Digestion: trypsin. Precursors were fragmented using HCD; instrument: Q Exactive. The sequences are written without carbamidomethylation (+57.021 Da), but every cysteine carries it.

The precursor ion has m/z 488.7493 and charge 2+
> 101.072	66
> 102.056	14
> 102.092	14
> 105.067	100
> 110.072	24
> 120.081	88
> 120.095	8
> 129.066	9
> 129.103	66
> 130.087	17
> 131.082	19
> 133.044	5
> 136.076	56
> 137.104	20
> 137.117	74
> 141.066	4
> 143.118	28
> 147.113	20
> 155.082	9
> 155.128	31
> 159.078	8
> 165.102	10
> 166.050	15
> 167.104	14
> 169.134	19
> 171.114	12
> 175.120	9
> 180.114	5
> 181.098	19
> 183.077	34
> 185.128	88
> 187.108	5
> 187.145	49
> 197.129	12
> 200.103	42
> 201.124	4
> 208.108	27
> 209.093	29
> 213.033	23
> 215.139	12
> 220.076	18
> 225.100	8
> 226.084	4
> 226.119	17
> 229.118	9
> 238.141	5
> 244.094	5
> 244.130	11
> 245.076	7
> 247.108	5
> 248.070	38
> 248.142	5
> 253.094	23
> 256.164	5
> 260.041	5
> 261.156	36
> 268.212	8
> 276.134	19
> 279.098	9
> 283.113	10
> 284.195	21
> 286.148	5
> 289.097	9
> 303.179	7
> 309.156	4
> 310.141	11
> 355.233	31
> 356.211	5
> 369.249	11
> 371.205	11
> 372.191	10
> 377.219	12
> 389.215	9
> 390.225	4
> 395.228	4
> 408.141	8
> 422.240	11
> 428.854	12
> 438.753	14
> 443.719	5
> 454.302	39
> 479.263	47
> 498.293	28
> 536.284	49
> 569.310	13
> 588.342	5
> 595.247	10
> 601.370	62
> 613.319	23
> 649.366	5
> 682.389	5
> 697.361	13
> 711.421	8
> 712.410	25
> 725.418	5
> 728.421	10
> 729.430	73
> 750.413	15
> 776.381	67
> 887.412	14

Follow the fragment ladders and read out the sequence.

At charge 2+, a precursor m/z of 488.7493 gives a neutral mass of 975.484 Da.

The y ions, taken from the C-terminus, build up from water plus a proton (19.018):
y1 185.128: +166.110 = R(+10.01)
y2 284.195: +99.067 = V
y3 355.233: +71.038 = A
y4 454.302: +99.069 = V
y5 601.370: +147.068 = F
y6 729.430: +128.060 = Q
Step from the final y ion to the whole peptide (MH+): 247.06 = possibly C(+57.02) + S

Combined: (247.06 Da)QFVAVR(+10). These steps give only the mass of each gap.

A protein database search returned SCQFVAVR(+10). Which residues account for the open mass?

247.06 Da is SC(cam), whose residues add up to 247.063.
The peptide's calculated mass is 975.484 Da.

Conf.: near certain, 99%
Interpreted peaks:
- y1, 185.128
- immonium F, 120.081
- y6, 729.430
- immonium Q, 101.072
- y5, 601.370
- y4, 454.302
- b2, 248.070
- y3, 355.233
- y2, 284.195
- a2, 220.076
- immonium C(cam), 133.044